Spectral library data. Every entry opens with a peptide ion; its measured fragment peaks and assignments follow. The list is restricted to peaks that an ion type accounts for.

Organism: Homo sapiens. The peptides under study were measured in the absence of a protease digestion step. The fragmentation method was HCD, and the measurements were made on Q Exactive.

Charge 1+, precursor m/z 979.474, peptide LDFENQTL
86.097 100 L/I immonium
120.081 98 F immonium
132.102 33 y1
229.119 28 b2
343.199 31 y3-H2O
344.158 22 int. NQT
372.150 23 int. ENQ
376.190 28 b3
391.161 32 int. FEN
457.241 32 y4-H2O
458.227 29 y4-NH3
475.253 24 y4
505.230 45 b4
519.217 22 int. FENQ
602.249 32 b5-NH3
619.273 64 b5
730.304 62 b6-NH3
747.329 62 b6
830.370 21 b7-H2O
831.353 47 b7-NH3
848.370 40 b7
961.455 30 precursor-H2O
962.446 26 precursor-NH3
Conf.: 0.98

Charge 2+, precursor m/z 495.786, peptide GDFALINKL
84.081 8 K-NH3 immonium
86.097 100 L/I immonium
87.056 3 N immonium
120.081 68 F immonium
132.102 35 y1
173.056 3 b2
219.113 4 int. FA
243.144 5 int. NK
260.197 5 y2
320.124 8 b3
374.240 7 y3
391.160 4 b4
487.326 7 y4
600.408 7 y5
671.447 6 y6
Conf.: 0.99

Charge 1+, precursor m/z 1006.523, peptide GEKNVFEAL
72.082 9 V immonium
84.081 33 K-NH3 immonium
86.097 27 L/I immonium
120.081 15 F immonium
186.124 7 int. NV-CO
201.089 7 int. EA
214.118 14 int. NV
277.119 8 int. FE
315.166 16 b3
342.212 13 int. KNV
348.156 8 int. FEA
361.187 12 int. NVF
411.198 14 b4-H2O
412.182 10 b4-NH3
429.209 38 b4
489.284 11 int. KNVF
490.230 13 int. NVFE
500.286 24 a5
510.268 11 b5-H2O
511.253 28 b5-NH3
528.279 100 b5
647.355 12 a6
657.336 11 b6-H2O
658.320 17 b6-NH3
675.346 56 b6
787.361 17 b7-NH3
804.388 65 b7
820.458 16 y7
847.432 9 a8
857.416 14 b8-H2O
858.398 13 b8-NH3
875.427 62 b8
988.519 16 precursor-H2O
989.504 19 precursor-NH3
Conf.: 0.99